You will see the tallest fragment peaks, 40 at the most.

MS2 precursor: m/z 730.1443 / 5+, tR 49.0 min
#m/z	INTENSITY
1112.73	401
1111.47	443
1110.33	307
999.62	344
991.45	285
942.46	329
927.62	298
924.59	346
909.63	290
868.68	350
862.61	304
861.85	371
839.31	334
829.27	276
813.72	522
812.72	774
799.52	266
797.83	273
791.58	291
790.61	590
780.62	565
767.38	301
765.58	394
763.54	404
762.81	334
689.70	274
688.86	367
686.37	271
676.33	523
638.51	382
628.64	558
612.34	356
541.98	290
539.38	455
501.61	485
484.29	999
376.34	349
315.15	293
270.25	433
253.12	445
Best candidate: LRVDKNSWQEGDTYAC[Carbamidomethyl]VVM[Oxidation]HEALHNHYTQK via the M+1 peak
Confidence: 0.65
Could also be: LRVDKNSWQEGDTYAC[Carbamidomethyl]VVM[Oxidation]HEALHN[Deamidated]HYTQK (0.20); anything else (0.15)
Explained peaks (first sequence):
- 376.34: y3 +TQK
- 539.38: y4 +Y
- 676.33: y5 +H
- 790.61: y6 +N
- 927.62: y7 +H
- 1111.47: y9 +AL
- 797.83: y20^3+
- 270.25: b2 +LR
- 484.29: b4 +VD
- 612.34: b5 +K
- 999.62: b8 +NSW
- 765.58: b13^2+
- 909.63: y7-18
- 791.58: y6 13C

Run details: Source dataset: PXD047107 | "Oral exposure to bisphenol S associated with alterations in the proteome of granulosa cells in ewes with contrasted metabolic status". Origin (species): Ovis aries. Experimental condition: strain: Ile-de-France; material: granulosa cells from preovulatory follicles; fraction: gel band 3. Digestion enzyme: trypsin. The instrument in this experiment was LTQ Orbitrap Velos. Expect fragment mass errors of up to 0.5 m/z.